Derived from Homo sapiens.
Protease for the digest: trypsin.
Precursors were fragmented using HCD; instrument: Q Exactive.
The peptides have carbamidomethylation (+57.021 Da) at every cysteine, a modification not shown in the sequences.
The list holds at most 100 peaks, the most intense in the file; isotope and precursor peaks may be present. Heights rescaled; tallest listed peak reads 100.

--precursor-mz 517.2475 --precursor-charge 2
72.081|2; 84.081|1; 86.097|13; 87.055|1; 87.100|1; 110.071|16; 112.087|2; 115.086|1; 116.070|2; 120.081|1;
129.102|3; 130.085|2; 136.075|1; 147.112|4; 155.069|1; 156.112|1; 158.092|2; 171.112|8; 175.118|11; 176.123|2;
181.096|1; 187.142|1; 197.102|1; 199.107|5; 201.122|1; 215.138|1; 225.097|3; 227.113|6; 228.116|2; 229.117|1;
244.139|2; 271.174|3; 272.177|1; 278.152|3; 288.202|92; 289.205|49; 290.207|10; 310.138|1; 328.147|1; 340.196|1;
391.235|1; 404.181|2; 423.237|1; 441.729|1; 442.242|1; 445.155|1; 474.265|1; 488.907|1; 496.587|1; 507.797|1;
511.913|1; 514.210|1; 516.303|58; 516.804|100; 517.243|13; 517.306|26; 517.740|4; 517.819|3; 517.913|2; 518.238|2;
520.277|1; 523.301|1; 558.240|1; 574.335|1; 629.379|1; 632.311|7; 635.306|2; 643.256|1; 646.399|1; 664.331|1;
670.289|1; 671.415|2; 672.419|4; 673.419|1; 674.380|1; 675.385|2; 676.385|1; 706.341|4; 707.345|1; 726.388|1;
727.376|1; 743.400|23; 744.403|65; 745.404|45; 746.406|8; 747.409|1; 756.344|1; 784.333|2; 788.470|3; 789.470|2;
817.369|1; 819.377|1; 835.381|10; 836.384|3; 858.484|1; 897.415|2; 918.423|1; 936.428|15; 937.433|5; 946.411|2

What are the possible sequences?
PTEADELMK
Chance of being right: 99%

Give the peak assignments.
mz,ion
84.081,imm(K-NH3)
86.097,imm(L/I)
87.100,imm(L/I)+i
129.102,y1-H2O
130.085,y1-NH3
147.112,y1
171.112,a2
181.096,b2-H2O
199.107,b2
278.152,y2
310.138,b3-H2O
328.147,b3
391.235,y3
445.155,int. EADE
514.210,b5
517.243,prec^2
517.740,prec^2+i
518.238,prec^2+2i
520.277,y4
635.306,y5
643.256,b6
706.341,y6
707.345,y6+i
756.344,b7
817.369,y7-H2O
835.381,y7
836.384,y7+i
918.423,y8-H2O
936.428,y8
937.433,y8+i

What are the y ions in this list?
y1, y2, y3, y4, y5, y6, y7 and y8.

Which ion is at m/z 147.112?
The peak at m/z 147.112 comes from y1, that is, the last residue (K), charge 1+.

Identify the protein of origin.
Glucose-6-phosphate 1-dehydrogenase (G6PD, P11413), residues 489 to 497.